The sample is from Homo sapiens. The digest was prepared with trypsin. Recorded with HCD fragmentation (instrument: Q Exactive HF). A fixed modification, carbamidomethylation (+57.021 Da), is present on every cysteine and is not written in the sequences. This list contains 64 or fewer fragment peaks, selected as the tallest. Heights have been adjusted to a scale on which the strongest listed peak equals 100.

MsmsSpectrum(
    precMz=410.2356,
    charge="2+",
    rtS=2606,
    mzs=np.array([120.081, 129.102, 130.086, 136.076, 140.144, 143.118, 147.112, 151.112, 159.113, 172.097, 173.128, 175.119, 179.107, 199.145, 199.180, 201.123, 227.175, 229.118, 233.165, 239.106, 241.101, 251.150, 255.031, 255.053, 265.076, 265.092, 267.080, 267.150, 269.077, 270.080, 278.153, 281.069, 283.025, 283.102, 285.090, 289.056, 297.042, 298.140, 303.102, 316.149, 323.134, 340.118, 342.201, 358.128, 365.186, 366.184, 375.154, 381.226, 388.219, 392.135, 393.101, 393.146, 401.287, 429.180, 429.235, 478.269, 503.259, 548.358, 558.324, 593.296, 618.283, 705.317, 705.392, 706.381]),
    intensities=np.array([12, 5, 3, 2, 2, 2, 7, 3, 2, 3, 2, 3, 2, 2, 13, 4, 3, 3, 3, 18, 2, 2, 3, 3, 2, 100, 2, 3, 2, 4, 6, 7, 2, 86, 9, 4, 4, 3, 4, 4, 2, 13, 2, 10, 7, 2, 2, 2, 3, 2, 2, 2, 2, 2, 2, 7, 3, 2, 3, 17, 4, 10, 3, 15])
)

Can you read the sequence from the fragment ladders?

From precursor m/z 410.2356 and charge 2+, the neutral mass comes to 818.457 Da.

y series, C-terminal residue first, counted from water plus a proton (19.018):
y1 147.112: +128.094 = K
y2 278.153: +131.041 = M
y3 365.186: +87.033 = S
y4 478.269: +113.083 = L/I
y5 593.296: +115.027 = D
y6 706.381: +113.085 = L/I
Last y ion to MH+: 113.08 = L/I

The b series is read from the N-terminus and starts from a proton (1.007):
b2 227.175: +226.168 = possibly L/I + L/I
b3 342.201: +115.026 = D

Result: ILDLSMK, 818.457 Da (calculated). The mass differences alone cannot distinguish L from I.

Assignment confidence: secure, 99%
Annotation: 129.102 is y1-H2O, 130.086 is y1-NH3, 147.112 is y1, 199.180 is a2, 227.175 is b2, 278.153 is y2, 342.201 is b3, 365.186 is y3, 478.269 is y4, 593.296 is y5, 706.381 is y6